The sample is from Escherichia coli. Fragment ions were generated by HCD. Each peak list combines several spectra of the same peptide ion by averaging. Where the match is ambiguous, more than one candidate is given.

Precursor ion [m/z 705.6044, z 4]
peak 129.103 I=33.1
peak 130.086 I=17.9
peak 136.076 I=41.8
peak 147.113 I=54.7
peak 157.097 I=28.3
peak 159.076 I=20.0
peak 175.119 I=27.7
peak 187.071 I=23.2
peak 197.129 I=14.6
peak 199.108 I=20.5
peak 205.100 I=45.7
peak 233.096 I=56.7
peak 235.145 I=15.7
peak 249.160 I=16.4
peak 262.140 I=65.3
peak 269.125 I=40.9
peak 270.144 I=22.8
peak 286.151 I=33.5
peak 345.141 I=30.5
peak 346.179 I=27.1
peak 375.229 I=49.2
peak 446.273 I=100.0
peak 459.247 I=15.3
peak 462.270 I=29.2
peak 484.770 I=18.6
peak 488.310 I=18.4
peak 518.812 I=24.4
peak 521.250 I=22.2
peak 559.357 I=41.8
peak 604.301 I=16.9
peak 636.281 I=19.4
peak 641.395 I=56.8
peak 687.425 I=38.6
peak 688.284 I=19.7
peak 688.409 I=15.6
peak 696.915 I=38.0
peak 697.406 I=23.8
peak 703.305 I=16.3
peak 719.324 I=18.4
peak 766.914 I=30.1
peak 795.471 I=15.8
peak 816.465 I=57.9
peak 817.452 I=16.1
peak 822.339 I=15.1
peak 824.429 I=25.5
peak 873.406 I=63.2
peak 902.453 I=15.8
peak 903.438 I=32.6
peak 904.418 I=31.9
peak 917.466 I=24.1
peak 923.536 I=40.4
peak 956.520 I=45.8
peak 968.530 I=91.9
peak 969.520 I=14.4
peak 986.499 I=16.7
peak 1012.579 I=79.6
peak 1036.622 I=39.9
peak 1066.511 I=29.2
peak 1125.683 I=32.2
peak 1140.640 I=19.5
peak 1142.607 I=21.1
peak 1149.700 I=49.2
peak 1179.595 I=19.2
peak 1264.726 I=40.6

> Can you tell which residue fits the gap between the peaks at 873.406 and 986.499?
The gap equals 113.093 and corresponds to leucine or isoleucine (L/I), which has a residue mass of 113.084.

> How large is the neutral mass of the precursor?
2818.388 Da [(m/z − 1.00728) × 4].

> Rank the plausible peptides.
VYTHDSIGLGEDGPTHQPVEQIASLR (0.99)

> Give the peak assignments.
* 136.076 = Y immonium
* 175.119 = y1
* 235.145 = a2
* 346.179 = b3-H2O
* 446.273 = y4
* 559.357 = y5
* 703.305 = b6
* 766.914 = y14++
* 816.465 = y7
* 824.429 = y15++
* 873.406 = b8
* 904.418 = b17++
* 917.466 = y17++
* 986.499 = b9
* 1012.579 = y9
* 1140.640 = y10

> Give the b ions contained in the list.
b6, b8, b9 and b17.

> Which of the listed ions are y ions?
y1, y4, y5, y7, y9, y10, y14, y15 and y17.